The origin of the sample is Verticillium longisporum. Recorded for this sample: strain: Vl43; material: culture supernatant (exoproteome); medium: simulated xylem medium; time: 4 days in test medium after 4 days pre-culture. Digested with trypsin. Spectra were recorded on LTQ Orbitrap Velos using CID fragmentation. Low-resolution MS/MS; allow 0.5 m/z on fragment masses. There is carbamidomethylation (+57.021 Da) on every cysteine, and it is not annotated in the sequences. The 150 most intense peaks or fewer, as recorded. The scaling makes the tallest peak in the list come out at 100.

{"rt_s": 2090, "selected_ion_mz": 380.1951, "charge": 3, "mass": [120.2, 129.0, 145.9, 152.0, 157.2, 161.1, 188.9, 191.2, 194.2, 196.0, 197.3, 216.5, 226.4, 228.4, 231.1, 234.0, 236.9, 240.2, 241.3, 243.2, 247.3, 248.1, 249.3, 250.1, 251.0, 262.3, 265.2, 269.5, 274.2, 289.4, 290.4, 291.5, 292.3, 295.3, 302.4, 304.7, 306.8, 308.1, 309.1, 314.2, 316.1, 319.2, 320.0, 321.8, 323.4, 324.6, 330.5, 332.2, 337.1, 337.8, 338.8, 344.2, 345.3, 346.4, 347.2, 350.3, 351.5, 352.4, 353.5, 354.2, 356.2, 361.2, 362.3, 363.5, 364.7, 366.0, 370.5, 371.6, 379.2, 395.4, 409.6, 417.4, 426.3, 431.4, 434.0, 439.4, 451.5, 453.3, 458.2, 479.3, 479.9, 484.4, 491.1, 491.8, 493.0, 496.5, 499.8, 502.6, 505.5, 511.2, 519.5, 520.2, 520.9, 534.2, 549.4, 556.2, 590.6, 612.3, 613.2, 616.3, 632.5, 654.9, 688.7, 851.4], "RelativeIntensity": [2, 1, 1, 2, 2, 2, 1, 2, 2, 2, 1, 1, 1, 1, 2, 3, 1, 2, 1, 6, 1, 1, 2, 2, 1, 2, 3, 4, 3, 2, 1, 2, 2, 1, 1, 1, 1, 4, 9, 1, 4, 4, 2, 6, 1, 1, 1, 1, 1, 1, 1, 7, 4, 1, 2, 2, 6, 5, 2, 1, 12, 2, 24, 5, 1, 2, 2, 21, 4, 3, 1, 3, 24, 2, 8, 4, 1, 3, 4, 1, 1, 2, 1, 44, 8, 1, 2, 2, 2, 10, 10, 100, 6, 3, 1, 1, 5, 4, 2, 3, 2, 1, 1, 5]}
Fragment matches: 234.0 y2 | 316.1 y5++ | 851.4 y7 | 426.3 y7++ | 491.8 y8++ | 520.2 y9++ | 453.3 b8++ | 511.2 y9-H2O++
Proposed peptide: VGMYGFLHSK - high, 99%
Chemical formula: C53H79N13O13S | Calculated monoisotopic mass: 1137.5641 Da | Error: -0.6 ppm | Cleavages seen: 5 of 9 | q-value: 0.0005